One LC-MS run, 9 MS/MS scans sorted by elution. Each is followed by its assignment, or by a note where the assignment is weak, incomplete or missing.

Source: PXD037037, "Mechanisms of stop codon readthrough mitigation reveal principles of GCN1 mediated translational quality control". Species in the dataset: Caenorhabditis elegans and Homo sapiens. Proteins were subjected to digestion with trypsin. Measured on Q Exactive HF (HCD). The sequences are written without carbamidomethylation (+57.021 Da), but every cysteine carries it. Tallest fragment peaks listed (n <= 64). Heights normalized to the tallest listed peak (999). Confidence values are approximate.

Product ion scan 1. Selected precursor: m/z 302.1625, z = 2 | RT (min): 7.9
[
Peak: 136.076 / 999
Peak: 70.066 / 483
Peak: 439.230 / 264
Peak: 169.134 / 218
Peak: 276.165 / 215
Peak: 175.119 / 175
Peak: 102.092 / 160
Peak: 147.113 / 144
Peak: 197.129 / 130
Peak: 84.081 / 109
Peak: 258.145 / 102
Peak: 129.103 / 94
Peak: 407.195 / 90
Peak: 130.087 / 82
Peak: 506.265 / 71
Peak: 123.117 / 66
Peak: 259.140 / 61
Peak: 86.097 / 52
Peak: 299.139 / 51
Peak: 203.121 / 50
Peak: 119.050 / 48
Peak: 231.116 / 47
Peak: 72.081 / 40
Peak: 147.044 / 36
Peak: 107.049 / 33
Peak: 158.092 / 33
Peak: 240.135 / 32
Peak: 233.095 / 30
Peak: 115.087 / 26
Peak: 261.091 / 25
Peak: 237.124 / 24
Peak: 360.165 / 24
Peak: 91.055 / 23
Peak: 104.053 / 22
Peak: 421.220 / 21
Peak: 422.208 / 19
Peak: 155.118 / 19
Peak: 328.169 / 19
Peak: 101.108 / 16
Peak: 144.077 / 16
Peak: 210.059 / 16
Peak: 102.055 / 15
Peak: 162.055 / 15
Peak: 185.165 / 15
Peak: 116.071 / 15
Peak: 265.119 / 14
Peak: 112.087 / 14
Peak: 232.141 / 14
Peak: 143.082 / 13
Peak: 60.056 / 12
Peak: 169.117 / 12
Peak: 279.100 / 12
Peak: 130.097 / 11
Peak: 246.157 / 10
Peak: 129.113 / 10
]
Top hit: unknown

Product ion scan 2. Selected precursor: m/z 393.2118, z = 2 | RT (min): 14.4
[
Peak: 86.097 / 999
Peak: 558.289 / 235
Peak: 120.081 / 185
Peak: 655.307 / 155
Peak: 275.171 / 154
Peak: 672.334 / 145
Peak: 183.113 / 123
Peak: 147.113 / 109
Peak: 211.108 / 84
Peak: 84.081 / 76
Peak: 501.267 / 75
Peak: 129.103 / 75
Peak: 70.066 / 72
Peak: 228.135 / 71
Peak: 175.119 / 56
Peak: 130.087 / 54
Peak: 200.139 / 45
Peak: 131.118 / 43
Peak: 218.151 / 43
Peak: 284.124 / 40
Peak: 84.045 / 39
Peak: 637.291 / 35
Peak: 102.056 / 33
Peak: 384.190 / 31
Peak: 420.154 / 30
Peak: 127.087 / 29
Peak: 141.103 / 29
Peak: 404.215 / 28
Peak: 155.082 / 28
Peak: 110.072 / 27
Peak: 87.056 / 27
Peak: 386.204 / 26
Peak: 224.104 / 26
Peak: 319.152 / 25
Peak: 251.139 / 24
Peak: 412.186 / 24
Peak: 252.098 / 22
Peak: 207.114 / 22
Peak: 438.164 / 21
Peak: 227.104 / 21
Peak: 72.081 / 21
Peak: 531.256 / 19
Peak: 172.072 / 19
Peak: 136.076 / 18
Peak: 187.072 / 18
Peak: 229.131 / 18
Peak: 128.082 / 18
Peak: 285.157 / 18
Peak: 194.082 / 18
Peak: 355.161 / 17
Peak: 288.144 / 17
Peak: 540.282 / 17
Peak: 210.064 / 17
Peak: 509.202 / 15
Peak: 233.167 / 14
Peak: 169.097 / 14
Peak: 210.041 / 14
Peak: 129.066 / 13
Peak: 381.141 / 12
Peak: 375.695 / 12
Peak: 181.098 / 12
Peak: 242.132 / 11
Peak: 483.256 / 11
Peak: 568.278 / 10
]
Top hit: LNGPEGAK
Probability correct: 98%
Next best: none found
Mods: none
Theoretical neutral mass: 784.4079 Da
Mass error: +1.4 ppm
Intensity explained: 75%
Peak labels: imm(P) (70.066); imm(E-H2O) (84.045); imm(K-NH3) (84.081); imm(L/I) (86.097); imm(N) (87.056); imm(E) (102.056); internal GP-CO (127.087); internal GA (129.066); y1-H2O (129.103); y1-NH3 (130.087); y1 (147.113); internal GP (155.082); internal NG (172.072); internal EG (187.072); a2 (200.139); b2-NH3 (211.108); y2 (218.151); internal PE (227.104); b2 (228.135); y5-H2O²⁺ (242.132); y5²⁺ (251.139); y3 (275.171); internal GPE (284.124); b3 (285.157); internal PEGA (355.161); y4-H2O (386.204); y4 (404.215); y5-H2O (483.256); y5 (501.267); y6-H2O (540.282); y6 (558.289); b6 (568.278); y7-NH3 (655.307); y7 (672.334)

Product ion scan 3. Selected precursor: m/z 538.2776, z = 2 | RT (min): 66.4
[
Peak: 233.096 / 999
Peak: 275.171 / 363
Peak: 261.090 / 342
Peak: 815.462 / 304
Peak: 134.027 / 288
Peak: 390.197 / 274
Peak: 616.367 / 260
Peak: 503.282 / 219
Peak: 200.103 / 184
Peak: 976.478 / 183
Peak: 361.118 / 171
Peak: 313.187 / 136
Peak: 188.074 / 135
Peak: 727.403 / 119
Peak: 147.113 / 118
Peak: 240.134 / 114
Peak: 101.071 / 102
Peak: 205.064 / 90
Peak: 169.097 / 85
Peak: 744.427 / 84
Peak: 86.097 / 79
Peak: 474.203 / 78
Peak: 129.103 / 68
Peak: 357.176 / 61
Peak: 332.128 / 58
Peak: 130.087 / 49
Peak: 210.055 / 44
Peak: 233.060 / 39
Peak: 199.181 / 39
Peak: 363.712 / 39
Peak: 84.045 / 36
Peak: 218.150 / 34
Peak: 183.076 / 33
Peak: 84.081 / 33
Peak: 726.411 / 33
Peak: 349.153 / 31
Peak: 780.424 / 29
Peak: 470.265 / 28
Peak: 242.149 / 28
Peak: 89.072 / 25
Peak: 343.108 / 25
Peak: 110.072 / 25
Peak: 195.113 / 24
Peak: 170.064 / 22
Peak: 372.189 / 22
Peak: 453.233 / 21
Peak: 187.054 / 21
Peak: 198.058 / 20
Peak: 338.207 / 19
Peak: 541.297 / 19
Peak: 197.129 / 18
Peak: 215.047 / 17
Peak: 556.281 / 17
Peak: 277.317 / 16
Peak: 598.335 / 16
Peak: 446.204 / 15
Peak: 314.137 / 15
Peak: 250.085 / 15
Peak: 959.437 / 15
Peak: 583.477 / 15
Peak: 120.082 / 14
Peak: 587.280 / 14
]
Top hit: [Acetyl]-M[Oxidation]AAIQDGLAK
Probability correct: 45%
Next best: [Acetyl]-M[Oxidation]AAQIDGLAK, 15%
The peaks leave doubt about the order of one residue pair.
Peak labels, assuming the first: imm(Q-NH3) (84.045); imm(K-NH3) (84.081); imm(L/I) (86.097); imm(Q) (101.071); y1-H2O (129.103); y1-NH3 (130.087); y1 (147.113); y2 (218.150); a2 (233.096); internal IQ (242.149); b2 (261.090); internal AIQ (313.187); b3 (332.128); internal IQD (357.176); y7-H2O²⁺ (363.712); y5 (503.282); y7-H2O (726.411); y7-NH3 (727.403); y7 (744.427); y8 (815.462)

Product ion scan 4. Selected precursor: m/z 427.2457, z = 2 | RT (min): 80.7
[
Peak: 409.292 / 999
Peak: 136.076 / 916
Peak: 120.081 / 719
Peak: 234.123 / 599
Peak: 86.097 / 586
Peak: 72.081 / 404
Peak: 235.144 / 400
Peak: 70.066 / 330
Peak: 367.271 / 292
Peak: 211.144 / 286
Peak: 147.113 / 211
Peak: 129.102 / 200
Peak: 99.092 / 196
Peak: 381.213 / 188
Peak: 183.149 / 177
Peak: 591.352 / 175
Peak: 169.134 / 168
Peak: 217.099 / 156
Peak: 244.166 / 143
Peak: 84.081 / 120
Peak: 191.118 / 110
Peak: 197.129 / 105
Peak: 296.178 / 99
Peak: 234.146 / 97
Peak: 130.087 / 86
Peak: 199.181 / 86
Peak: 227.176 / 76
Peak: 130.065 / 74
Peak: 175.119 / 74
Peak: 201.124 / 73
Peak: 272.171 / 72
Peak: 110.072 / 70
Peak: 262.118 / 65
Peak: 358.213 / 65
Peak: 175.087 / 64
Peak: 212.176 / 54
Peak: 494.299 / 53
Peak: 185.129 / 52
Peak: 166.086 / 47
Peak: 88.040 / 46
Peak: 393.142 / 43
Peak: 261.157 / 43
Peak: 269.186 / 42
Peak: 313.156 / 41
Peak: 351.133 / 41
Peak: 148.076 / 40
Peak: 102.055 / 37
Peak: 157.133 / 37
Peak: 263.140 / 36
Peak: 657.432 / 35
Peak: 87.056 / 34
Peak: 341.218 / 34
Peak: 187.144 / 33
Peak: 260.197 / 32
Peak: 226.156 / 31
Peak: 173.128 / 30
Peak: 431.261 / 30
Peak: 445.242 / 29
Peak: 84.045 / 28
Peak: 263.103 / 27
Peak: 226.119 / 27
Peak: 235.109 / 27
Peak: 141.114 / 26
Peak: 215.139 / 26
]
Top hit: VYPLFSK
Probability correct: 65%
Next best: none found
Peak labels: imm(P) (70.066); imm(V) (72.081); imm(K-NH3) (84.081); imm(L/I) (86.097); imm(F) (120.081); y1-H2O (129.102); y1-NH3 (130.087); imm(Y) (136.076); y1 (147.113); internal PL-CO (183.149); internal PL (211.144); internal FS-H2O (217.099); y2 (234.146); internal FS (235.109); a2 (235.144); b2 (263.140); y5²⁺ (296.178); internal PLF (358.213); y3 (381.213); y4 (494.299); y5 (591.352)

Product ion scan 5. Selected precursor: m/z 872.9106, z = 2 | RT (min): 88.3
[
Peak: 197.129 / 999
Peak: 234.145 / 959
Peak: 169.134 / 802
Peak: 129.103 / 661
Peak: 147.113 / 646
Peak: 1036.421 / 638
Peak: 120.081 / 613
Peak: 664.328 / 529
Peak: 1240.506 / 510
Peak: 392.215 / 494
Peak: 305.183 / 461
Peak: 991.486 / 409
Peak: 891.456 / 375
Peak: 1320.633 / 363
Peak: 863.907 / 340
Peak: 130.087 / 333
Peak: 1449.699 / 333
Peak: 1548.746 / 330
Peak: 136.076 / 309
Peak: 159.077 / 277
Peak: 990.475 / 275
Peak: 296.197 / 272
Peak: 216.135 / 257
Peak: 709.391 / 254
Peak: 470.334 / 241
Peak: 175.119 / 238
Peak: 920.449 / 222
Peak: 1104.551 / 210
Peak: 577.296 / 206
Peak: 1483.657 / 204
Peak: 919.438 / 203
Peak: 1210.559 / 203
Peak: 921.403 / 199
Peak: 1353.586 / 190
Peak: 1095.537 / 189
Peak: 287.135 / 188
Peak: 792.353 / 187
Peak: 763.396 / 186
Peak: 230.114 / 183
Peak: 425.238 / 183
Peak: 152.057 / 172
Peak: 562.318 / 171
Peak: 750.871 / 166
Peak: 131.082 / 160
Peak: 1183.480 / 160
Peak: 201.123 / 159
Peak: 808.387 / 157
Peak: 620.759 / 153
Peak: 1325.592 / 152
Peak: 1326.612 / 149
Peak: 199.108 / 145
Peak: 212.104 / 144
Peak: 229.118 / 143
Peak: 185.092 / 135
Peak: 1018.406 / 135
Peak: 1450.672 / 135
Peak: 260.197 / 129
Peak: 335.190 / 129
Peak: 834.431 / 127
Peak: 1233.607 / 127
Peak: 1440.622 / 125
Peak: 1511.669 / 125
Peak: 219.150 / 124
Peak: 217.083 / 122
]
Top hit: none found

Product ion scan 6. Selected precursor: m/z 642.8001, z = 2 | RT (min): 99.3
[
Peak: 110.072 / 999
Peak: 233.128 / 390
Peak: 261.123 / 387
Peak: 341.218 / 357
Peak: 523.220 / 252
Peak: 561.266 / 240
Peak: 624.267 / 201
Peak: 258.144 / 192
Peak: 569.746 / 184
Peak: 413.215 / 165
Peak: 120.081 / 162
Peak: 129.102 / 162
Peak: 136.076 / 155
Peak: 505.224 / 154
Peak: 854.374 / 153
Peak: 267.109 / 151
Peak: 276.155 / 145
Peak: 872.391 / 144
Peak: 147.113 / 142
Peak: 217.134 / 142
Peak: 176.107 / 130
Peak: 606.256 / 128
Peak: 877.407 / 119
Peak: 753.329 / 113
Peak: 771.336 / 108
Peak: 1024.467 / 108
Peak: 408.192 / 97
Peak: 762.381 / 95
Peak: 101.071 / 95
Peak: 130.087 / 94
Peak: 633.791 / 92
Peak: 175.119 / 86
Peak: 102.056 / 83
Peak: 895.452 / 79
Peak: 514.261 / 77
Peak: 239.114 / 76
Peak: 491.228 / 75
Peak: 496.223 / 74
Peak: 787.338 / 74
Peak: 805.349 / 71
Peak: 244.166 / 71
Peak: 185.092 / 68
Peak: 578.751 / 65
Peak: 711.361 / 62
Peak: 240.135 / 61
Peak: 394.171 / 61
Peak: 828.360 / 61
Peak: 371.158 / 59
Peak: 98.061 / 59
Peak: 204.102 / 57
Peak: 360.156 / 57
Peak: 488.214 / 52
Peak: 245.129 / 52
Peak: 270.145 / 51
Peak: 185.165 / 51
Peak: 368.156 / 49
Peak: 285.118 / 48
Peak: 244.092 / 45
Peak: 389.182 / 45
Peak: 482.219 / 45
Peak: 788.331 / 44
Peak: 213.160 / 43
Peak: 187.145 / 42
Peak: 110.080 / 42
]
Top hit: no peptide assigned

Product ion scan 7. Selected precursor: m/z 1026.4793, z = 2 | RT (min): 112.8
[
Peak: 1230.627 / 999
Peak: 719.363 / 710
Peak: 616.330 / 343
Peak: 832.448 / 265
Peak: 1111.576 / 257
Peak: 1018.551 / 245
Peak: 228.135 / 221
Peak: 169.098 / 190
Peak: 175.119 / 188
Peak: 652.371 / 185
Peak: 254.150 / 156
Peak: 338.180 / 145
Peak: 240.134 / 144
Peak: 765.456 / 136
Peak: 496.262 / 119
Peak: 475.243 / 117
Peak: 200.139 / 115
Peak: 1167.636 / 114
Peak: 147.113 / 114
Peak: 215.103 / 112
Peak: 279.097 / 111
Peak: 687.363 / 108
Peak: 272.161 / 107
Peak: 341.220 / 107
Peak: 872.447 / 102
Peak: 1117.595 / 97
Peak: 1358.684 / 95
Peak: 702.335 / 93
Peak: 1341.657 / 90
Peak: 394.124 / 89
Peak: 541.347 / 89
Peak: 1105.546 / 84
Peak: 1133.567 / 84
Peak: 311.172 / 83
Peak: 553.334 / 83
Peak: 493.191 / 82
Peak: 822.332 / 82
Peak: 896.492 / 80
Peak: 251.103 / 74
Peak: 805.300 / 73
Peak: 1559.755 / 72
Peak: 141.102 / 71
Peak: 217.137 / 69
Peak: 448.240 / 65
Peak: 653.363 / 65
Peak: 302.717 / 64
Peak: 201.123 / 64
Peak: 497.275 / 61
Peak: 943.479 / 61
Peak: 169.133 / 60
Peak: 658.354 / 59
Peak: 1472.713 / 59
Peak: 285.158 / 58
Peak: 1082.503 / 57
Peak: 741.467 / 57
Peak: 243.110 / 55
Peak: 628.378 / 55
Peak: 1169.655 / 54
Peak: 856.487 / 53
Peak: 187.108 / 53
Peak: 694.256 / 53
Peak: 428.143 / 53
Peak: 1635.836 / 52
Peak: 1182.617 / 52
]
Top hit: unidentified

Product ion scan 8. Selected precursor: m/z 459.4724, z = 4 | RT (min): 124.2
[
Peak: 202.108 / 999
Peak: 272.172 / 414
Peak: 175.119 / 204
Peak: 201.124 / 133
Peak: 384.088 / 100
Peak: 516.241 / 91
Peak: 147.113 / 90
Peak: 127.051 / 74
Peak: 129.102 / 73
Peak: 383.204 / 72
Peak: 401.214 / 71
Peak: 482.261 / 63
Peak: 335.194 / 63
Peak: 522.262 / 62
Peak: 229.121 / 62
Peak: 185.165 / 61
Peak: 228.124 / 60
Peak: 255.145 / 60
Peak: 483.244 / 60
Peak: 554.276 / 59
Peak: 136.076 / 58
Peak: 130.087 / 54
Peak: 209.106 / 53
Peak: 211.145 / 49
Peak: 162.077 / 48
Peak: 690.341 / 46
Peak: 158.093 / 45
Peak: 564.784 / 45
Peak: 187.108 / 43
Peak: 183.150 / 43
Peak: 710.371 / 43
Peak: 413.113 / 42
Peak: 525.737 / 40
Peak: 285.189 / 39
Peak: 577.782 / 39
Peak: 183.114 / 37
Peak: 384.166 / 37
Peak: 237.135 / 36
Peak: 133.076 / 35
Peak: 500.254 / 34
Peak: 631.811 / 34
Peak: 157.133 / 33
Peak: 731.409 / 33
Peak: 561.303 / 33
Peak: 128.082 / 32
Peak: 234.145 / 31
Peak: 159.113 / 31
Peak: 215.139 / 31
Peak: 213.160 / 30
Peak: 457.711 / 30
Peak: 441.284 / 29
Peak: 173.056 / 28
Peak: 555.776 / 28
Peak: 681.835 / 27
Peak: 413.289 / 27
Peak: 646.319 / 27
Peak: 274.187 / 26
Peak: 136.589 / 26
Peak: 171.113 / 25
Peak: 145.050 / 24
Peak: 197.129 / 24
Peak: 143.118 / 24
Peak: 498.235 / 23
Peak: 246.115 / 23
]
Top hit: unidentified

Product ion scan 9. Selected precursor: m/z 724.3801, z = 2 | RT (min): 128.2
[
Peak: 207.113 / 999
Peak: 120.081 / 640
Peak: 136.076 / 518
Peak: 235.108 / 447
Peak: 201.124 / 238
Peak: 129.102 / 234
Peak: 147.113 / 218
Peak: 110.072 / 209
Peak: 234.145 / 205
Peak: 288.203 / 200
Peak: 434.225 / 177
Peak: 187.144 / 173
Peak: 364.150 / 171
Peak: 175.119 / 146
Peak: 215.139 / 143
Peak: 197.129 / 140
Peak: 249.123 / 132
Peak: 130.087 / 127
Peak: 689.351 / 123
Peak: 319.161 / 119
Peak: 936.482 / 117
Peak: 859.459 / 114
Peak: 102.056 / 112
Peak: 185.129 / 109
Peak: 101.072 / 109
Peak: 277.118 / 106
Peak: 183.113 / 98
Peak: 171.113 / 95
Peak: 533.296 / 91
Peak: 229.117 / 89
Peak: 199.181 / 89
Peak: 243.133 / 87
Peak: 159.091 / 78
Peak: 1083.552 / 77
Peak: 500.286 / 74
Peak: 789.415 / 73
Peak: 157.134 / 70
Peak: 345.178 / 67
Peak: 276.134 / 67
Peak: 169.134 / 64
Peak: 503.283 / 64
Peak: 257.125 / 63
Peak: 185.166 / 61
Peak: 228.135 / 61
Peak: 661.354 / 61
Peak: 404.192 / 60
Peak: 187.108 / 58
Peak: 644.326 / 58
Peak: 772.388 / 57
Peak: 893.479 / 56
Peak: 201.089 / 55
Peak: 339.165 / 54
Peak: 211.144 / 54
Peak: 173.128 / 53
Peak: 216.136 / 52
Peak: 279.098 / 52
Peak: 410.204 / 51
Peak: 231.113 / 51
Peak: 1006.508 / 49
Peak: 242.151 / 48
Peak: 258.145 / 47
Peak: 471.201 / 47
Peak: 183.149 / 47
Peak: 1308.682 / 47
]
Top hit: no reliable match
Some peaks fit a peptide that may have been co-isolated: SFEFFQQVAESK/2 at m/z 723.85, with y1 (147.113); y2 (234.145); b2 (235.108); b3 (364.150); y4 (434.225); y5 (533.296); y6 (661.354); y7 (789.415); y8 (936.482); y9 (1083.552)